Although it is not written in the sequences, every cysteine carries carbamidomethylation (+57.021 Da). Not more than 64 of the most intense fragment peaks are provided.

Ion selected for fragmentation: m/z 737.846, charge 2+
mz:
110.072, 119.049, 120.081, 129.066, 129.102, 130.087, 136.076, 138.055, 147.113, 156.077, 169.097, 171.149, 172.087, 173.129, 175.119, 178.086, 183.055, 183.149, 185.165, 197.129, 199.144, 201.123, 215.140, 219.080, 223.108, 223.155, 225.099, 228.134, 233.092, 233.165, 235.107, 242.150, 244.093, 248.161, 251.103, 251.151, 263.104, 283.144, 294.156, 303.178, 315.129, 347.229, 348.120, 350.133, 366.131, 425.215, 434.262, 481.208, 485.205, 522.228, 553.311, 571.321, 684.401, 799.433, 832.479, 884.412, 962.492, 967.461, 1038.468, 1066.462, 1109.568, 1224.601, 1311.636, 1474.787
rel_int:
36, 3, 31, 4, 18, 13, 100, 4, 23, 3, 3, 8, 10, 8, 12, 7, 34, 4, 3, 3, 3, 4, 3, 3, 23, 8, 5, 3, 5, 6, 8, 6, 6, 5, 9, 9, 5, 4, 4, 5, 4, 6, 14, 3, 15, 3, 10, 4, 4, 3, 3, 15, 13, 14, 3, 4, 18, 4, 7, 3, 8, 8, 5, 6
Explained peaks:
| m/z | ion |
|---|---|
| 147.113 | y1 |
| 347.229 | y3 |
| 434.262 | y4 |
| 571.321 | y5 |
| 684.401 | y6 |
| 799.433 | y7 |
| 962.492 | y8 |
| 1109.568 | y9 |
| 1224.601 | y10 |
| 1311.636 | y11 |
| 251.103 | b2 |
| 366.131 | b3 |
| 129.102 | y1-H2O |
| 130.087 | y1-NH3 |
| 553.311 | y5-H2O |
| 233.092 | b2-H2O |
| 348.120 | b3-H2O |
| 223.108 | a2 |
| 173.129 | internal SI-CO |
| 201.123 | internal SI |
| 223.155 | internal LH-CO |
| 225.099 | internal HS |
| 235.107 | internal DF-CO |
| 251.151 | internal LH |
| 263.104 | internal DF |
| 350.133 | internal SDF |
| 425.215 | internal LHSS |
| 110.072 | imm. H |
| 120.081 | imm. F |
| 136.076 | imm. Y |
Top candidate: YSDFYDLHSSIK
Assignment confidence: confident
Molecular formula: C68H95N15O22
Explained intensity: 70%
Bond coverage: 10 of 11
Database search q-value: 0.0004
Residues whose order the peaks leave open: S10-I11

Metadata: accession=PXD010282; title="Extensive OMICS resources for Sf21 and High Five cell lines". The study covers Spodoptera frugiperda and Trichoplusia ni. Recorded for this sample: strain: Sf21; material: cells; extract: tryptic peptides, high pH reversed-phase prefractionated; method: MaxQuant Andromeda peak list, HCD FTMS. Digest: trypsin. Fragments with a clear isotope pattern were recalculated as singly charged ions.